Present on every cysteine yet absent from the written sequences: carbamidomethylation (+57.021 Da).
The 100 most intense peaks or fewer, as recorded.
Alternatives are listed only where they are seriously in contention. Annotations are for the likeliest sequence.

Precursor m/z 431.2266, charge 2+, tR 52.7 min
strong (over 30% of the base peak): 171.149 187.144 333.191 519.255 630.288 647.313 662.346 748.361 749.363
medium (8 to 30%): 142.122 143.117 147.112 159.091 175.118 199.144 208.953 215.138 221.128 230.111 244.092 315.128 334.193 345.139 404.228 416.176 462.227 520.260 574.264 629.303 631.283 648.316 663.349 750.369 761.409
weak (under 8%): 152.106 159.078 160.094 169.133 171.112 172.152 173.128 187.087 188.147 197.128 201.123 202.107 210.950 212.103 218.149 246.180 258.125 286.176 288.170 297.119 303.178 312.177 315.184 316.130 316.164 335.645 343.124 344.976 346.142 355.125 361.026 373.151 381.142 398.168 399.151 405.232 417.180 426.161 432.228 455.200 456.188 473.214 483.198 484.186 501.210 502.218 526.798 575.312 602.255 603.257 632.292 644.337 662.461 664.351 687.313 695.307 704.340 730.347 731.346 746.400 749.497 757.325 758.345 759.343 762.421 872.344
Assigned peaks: 147.112 y1 +K; 333.191 y2 +W; 404.228 y3 +A; 519.255 y4 +D; 647.313 y5 +Q; 748.361 y6 +T; 215.138 b2 +IT; 315.184 y2-H2O; 316.164 y2-NH3; 629.303 y5-H2O; 630.288 y5-NH3; 730.347 y6-H2O; 197.128 b2-H2O; 187.144 a2; 212.103 int(TQ-H2O); 230.111 int(TQ); 244.092 int(QD); 258.125 int(AW); 315.128 int(QDA); 345.139 int(TQD); 373.151 int(DAW); 416.176 int(TQDA); 501.210 int(QDAW); 159.091 immonium W; 160.094 immonium W 13C; 188.147 a2 13C; 316.130 int(QDA) 13C; 334.193 y2 13C; 346.142 int(TQD) 13C; 405.232 y3 13C; 417.180 int(TQDA) 13C; 502.218 int(QDAW) 13C; 520.260 y4 13C; 648.316 y5 13C; 731.346 y6-H2O 13C; 749.363 y6 13C; 750.369 y6 13C2
Likeliest peptide: ITQDAWK, 99%
Monoisotopic mass: 860.4392 Da | Mass error: -0.7 ppm | Share of listed intensity explained: 60% | Bond coverage: 6 of 6 | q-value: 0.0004 | Organism: Bdellovibrio bacteriovorus

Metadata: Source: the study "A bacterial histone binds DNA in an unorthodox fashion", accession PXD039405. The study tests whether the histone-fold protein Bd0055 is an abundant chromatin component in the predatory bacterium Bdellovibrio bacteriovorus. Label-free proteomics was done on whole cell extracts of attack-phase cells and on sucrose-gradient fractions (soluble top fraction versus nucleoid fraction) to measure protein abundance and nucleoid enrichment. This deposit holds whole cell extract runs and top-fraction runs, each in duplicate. Conditions of this sample: organism: Bdellovibrio bacteriovorus; material: cells; extract: whole cell extract; method: Q Exactive, HCD, 120 min gradient. The protein sample was treated with trypsin for digestion. Fragmented using HCD.